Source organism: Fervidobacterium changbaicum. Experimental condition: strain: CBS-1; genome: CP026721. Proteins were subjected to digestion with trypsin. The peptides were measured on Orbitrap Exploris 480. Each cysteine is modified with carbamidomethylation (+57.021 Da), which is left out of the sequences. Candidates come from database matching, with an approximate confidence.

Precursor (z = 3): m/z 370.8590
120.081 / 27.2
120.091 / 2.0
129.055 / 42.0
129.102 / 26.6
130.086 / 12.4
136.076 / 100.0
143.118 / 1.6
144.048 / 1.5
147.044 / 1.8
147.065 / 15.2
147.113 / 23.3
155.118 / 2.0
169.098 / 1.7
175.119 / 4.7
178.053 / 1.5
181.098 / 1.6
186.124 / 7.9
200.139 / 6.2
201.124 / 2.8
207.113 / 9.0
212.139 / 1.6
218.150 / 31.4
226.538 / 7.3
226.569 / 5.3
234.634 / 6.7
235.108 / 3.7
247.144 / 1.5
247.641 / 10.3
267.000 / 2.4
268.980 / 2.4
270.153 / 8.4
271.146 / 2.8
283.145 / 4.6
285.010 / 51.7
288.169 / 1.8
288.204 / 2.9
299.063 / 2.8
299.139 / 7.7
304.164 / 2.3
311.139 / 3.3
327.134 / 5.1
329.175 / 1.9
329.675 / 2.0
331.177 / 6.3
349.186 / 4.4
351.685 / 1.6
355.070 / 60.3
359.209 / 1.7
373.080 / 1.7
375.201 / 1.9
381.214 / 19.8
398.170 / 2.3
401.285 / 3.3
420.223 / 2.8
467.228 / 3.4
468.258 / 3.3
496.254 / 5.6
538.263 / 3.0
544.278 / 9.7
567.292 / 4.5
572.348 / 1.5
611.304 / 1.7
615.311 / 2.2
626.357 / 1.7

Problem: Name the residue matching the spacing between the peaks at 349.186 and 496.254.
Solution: That is a gap of 147.068, so it matches phenylalanine (F) (residue mass 147.068).

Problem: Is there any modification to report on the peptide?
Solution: No modifications to list.

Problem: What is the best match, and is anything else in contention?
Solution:
1. GKYFAYYAK (secure, 99%)

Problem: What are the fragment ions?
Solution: 120.081 immonium F, 129.102 y1-H2O, 130.086 y1-NH3, 136.076 immonium Y, 147.113 y1, 169.098 b2-NH3, 186.124 b2, 200.139 y2-H2O, 201.124 y2-NH3, 207.113 int(AY-CO), 218.150 y2, 235.108 int(AY), 283.145 int(YF-CO), 299.139 int(YY-CO), 311.139 int(YF), 327.134 int(YY), 331.177 b3-H2O, 349.186 b3, 381.214 y3, 398.170 int(AYY), 468.258 a4, 496.254 b4, 544.278 y4, 567.292 b5, 615.311 y5